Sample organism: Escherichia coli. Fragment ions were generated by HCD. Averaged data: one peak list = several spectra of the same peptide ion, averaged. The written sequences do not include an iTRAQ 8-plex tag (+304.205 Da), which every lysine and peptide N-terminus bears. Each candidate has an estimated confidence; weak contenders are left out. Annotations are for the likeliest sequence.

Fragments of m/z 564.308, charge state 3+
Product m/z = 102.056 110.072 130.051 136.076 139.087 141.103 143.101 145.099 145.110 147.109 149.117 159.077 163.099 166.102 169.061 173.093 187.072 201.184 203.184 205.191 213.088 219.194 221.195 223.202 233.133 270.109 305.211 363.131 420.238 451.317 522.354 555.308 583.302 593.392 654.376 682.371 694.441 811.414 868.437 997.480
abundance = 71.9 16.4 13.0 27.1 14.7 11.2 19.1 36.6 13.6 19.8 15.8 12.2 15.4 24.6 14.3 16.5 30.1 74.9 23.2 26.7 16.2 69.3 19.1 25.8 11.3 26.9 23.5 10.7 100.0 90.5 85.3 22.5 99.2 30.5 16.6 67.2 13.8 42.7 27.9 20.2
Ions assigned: 420.238 -> b1; 583.302 -> b2; 451.317 -> y1; 522.354 -> y2; 102.056 -> immonium E; 682.371 -> b3; 811.414 -> b4; 145.099 -> int. TA-CO; 593.392 -> y3; 187.072 -> int. EG; 868.437 -> b5; 136.076 -> immonium Y; 305.211 -> intact tag; 555.308 -> a2; 997.480 -> b6; 654.376 -> a3; 173.093 -> int. TA; 169.061 -> int. EG-H2O; 694.441 -> y4; 159.077 -> int. EG-CO
Peptide call: DYVEGETAAK
Chance of being right: 0.99
Modifications: only the fixed ones
Calculated monoisotopic mass: 1689.9035 Da
Share of listed intensity explained: 64%
Protein match: Bifunctional aldehyde-alcohol dehydrogenase AdhE (adhE, P0A9Q7)
Position in protein: 866-875
Order not shown by the fragments: none